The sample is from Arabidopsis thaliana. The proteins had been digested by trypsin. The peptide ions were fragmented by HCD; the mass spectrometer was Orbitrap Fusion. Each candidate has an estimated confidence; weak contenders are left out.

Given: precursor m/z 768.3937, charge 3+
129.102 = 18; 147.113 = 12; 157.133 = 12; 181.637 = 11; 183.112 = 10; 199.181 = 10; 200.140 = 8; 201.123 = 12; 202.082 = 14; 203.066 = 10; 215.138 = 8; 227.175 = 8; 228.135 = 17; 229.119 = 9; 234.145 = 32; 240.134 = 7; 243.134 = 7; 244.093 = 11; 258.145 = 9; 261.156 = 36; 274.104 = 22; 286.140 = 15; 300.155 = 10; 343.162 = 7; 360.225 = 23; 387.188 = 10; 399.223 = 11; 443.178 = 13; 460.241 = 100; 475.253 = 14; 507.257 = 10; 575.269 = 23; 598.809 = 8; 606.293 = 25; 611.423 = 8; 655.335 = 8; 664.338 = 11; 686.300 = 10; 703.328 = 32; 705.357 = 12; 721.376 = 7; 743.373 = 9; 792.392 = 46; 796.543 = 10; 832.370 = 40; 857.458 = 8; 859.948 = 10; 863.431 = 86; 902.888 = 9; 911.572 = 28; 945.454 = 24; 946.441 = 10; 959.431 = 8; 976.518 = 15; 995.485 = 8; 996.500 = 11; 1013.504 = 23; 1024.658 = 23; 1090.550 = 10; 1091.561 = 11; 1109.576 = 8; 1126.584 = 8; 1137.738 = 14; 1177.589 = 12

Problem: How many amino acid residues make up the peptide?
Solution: The peptide has 22 residues.

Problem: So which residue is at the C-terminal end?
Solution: K = lysine.

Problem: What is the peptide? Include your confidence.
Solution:
1. LNDNKPPFSISNIASVMDVGGK, probability 0.99

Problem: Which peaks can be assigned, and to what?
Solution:
147.113 y1
261.156 y3
360.225 y4
475.253 y5
606.293 y6
705.357 y7
792.392 y8
863.431 y9
976.518 y10
1090.550 y11
1177.589 y12
859.948 y17²⁺
228.135 b2
343.162 b3
1013.504 b9
507.257 b9²⁺
1126.584 b10
664.338 b12²⁺
129.102 y1-H2O
995.485 b9-H2O
1109.576 b10-NH3
598.809 b11-NH3²⁺
655.335 b12-H2O²⁺
200.140 a2
240.134 internal-ASV-H2O
258.145 internal-ASV
1091.561 y11+i

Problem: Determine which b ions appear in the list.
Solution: b2, b3, b9, b10 and b12.

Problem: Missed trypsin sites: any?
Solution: No.

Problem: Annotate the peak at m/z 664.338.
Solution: The annotation at m/z 664.338 is b12²⁺, which stands for the first 12 residues (LNDNKPPFSISN), charge 2+.